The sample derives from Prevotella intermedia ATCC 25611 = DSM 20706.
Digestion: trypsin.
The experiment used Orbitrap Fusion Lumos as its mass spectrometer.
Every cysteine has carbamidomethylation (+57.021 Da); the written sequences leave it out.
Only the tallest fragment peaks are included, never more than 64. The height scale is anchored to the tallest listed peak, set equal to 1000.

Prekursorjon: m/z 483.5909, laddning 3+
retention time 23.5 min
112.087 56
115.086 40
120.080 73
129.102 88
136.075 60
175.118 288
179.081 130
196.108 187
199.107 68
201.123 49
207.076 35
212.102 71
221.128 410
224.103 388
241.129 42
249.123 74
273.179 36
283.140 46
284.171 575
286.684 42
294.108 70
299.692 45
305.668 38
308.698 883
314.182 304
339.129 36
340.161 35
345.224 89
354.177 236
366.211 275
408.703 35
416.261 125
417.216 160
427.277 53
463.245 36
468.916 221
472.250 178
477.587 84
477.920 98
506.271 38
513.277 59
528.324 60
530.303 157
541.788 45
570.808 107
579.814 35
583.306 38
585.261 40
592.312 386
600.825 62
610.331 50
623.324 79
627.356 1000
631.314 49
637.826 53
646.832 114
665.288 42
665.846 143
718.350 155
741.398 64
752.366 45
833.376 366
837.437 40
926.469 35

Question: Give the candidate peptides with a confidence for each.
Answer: TFTRPDDATLRR [99%]

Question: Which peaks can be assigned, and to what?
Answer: R-17 immonium = 112.087, F immonium = 120.080, y1 = 175.118, a2 = 221.128, b2 = 249.123, y4(2+) = 273.179, y5-18(2+) = 299.692, y5(2+) = 308.698, y6(2+) = 366.211, y3-17 = 427.277, y8-18(2+) = 463.245, y8(2+) = 472.250, parent-18(3+) = 477.587, parent-17(3+) = 477.920, b4 = 506.271, y4-17 = 528.324, y9-17(2+) = 541.788, y10-17(2+) = 592.312, y10(2+) = 600.825, b11(2+) = 637.826, y11-17(2+) = 665.846, b6 = 718.350, b7 = 833.376, y8-17 = 926.469